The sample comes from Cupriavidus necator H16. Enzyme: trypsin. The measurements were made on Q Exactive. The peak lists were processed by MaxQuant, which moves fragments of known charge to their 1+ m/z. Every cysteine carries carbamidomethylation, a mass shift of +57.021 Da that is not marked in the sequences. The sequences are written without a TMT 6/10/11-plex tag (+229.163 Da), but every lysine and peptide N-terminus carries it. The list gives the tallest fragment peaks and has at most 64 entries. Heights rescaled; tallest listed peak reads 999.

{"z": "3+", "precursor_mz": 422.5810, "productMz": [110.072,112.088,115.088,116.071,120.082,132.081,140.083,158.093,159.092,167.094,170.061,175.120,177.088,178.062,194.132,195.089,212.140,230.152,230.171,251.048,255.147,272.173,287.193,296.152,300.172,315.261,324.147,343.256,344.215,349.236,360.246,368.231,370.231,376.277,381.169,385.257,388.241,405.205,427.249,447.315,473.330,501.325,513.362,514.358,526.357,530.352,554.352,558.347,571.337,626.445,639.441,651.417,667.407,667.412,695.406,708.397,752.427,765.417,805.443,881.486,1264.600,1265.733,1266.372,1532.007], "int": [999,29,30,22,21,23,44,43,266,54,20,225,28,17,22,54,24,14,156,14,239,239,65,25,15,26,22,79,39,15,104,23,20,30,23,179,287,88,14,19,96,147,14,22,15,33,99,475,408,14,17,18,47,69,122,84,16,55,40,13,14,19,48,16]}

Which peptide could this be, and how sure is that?
GTIGHWLPR [firm]

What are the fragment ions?
175.12 -> y1, 272.17 -> y2, 385.26 -> y3, 571.34 -> y4, 708.40 -> y5, 765.42 -> y6, 287.19 -> b1, 388.24 -> b2, 501.33 -> b3, 558.35 -> b4, 695.41 -> b5, 881.49 -> b6, 158.09 -> y1-NH3, 255.15 -> y2-NH3, 368.23 -> y3-NH3, 370.23 -> b2-H2O, 360.25 -> a2, 473.33 -> a3, 530.35 -> a4, 667.41 -> a5, 1265.73 -> precursor, 167.09 -> int(GH-CO), 195.09 -> int(GH), 296.15 -> int(HW-CO), 300.17 -> int(WL), 324.15 -> int(HW), 381.17 -> int(GHW), 110.07 -> immonium H, 112.09 -> immonium R-NH3, 159.09 -> immonium W, 230.17 -> whole tag

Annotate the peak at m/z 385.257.
The ion at m/z 385.257 is y3, corresponding to the last 3 residues (LPR), charge 1+.

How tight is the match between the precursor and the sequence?
Error -2.5 ppm vs. calculated m/z 422.5821.

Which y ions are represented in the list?
y1, y2, y3, y4, y5 and y6.

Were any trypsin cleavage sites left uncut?
Missed cleavages: none.